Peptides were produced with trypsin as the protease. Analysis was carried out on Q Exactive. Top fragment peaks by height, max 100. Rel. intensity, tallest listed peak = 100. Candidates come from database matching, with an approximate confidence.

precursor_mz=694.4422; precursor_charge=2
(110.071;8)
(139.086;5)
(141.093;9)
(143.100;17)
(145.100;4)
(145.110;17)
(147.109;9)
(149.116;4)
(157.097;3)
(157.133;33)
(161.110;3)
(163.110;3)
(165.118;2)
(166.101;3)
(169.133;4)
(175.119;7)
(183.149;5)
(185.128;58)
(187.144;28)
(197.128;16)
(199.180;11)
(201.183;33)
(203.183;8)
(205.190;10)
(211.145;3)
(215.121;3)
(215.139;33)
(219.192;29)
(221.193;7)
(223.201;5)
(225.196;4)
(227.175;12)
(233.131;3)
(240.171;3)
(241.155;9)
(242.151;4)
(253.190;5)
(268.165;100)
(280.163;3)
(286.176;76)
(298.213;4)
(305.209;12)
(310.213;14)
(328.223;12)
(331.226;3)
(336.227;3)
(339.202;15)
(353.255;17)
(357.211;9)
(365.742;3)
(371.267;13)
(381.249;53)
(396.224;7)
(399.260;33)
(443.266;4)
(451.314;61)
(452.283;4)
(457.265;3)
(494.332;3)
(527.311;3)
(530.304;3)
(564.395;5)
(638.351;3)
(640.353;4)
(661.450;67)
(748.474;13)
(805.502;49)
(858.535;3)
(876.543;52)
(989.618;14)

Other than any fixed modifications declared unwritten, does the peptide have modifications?
Yes, record an iTRAQ 8-plex tag on K11.

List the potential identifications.
ALTLIAGSPLK[+304.2054] (0.99)

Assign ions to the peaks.
268.165 -> b3-H2O, 286.176 -> b3, 661.450 -> y3, 451.314 -> y1, 185.128 -> b2, 381.249 -> b4-H2O, 876.543 -> y6, 805.502 -> y5, 399.260 -> b4, 215.139 -> int LT, 157.133 -> a2, 187.144 -> int LT-CO, 197.128 -> int LT-H2O, 989.618 -> y7, 310.213 -> int LTL-H2O, 748.474 -> y4, 328.223 -> int LTL, 227.175 -> int LI, 305.209 -> whole tag, 199.180 -> int LI-CO, 564.395 -> y2, 298.213 -> int LIA, 494.332 -> b5-H2O, 858.535 -> y6-H2O

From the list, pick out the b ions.
b2, b3 and b4.